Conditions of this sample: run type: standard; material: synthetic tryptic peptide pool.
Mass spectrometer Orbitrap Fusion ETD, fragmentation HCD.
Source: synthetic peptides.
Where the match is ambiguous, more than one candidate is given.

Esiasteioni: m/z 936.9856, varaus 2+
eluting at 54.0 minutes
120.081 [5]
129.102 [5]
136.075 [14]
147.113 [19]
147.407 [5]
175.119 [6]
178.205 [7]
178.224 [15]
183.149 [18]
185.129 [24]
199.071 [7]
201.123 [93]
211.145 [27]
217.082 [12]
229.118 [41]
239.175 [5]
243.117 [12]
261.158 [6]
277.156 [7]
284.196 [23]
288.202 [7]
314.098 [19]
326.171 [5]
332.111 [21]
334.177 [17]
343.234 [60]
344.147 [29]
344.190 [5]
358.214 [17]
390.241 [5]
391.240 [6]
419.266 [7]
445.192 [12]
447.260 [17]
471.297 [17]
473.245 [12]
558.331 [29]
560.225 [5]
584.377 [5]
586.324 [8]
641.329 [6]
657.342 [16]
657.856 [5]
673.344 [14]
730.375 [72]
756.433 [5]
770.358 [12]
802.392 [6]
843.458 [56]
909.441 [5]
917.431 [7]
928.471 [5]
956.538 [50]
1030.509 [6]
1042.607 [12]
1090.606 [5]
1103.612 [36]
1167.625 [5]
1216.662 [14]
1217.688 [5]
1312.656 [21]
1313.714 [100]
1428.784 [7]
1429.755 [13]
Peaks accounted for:
y1	147.113
y3	343.234
y4	471.297
y5	558.331
y6	673.344
y7	730.375
y8	843.458
y9	956.538
y10	1103.612
y13	1428.784
b2	229.118
b3	344.147
b4	445.192
b5	560.225
b7	770.358
b8	917.431
b9	1030.509
y1-H2O	129.102
a2	201.123
parent-NH3^2	928.471
int(PL-CO)	183.149
int(DT-H2O)	199.071
int(PL)	211.145
int(DT)	217.082
int(LF)	261.158
int(LLG)	284.196
int(DTD-H2O)	314.098
int(DPL)	326.171
int(DTD)	332.111
int(PLF)	358.214
int(DPLF)	473.245
int(PLFLL)	584.377
immonium F	120.081
Best candidate: DIDTDPLFLLGDSQPVK
Assignment confidence: 0.99
Mods: none | Molecular formula: C84H133N19O29 | Monoisotopic mass: 1871.9517 Da | Share of listed intensity explained: 66% | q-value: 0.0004 | Measured neutral mass: 1871.957 Da | Cleavage: one end was not made by the enzyme | Order not fixed by the main ion series: D1-I2, P6-L7, P15-V16